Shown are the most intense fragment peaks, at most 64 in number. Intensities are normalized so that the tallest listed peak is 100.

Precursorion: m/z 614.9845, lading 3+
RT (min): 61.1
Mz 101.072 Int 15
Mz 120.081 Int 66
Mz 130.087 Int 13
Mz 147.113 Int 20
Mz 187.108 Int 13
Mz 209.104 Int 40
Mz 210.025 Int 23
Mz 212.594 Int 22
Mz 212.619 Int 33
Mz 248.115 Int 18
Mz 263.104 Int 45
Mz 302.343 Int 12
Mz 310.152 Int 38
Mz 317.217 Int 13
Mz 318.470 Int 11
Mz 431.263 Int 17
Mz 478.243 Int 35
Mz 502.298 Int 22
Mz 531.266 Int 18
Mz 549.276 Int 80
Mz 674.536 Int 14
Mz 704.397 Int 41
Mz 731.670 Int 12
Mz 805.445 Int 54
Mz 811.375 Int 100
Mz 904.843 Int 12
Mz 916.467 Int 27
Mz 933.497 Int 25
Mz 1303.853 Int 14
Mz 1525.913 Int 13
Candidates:
1. HATPAAFDVQTTTANGIK (prob. 99%)
Modifications: none
Theoretical neutral mass: 1841.9272 Da
Backbone bonds with an ion: 12 of 17
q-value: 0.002
Species: Saccharomyces cerevisiae
Measured neutral mass: 1841.932 Da
Order not fixed by the main ion series: H1-A2, P4-A5, F7-D8, G16-I17
Marked peaks:
mz,ion
147.113,y1
317.217,y3
431.263,y4
502.298,y5
704.397,y7
805.445,y8
933.497,y9
209.104,b2
310.152,b3
478.243,b5
549.276,b6
811.375,b8
130.087,y1-NH3
916.467,y9-NH3
531.266,b6-H2O
263.104,FD internal
101.072,imm(Q)
120.081,imm(F)

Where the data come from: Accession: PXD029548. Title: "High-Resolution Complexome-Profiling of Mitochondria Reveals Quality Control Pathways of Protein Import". Sampled organism(s): Saccharomyces cerevisiae. Recorded for this sample: material: isolated mitochondria; extract: digitonin-solubilised protein complexes, blue native gel slice; fraction: gel slice 113. Protease for the digest: trypsin. The peptides were measured on Orbitrap Exploris 480.